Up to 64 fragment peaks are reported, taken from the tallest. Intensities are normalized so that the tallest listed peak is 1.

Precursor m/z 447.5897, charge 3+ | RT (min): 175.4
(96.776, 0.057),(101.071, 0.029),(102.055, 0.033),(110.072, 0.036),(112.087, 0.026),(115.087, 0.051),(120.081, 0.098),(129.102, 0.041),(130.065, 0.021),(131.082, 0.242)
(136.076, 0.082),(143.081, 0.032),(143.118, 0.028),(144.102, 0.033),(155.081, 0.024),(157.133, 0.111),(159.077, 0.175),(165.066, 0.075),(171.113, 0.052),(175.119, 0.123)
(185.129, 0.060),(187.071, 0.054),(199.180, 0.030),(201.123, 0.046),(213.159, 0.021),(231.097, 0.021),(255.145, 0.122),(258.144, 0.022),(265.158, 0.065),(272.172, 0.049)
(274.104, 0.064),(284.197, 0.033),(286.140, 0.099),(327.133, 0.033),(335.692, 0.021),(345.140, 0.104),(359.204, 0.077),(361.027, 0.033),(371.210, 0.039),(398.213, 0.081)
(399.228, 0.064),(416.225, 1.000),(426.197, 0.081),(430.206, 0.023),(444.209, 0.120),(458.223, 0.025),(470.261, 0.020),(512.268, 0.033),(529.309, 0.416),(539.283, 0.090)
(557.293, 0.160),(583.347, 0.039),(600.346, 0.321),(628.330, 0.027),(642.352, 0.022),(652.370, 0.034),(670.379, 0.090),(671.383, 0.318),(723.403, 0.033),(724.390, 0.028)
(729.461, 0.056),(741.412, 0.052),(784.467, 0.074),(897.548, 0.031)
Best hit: no peptide assigned

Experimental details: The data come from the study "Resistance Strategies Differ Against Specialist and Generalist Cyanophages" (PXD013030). Sample conditions: organism: Synechococcus; treatment: cyanophage infection. The protein sample was treated with trypsin for digestion. MS instrument: Q Exactive | fragmentation: HCD.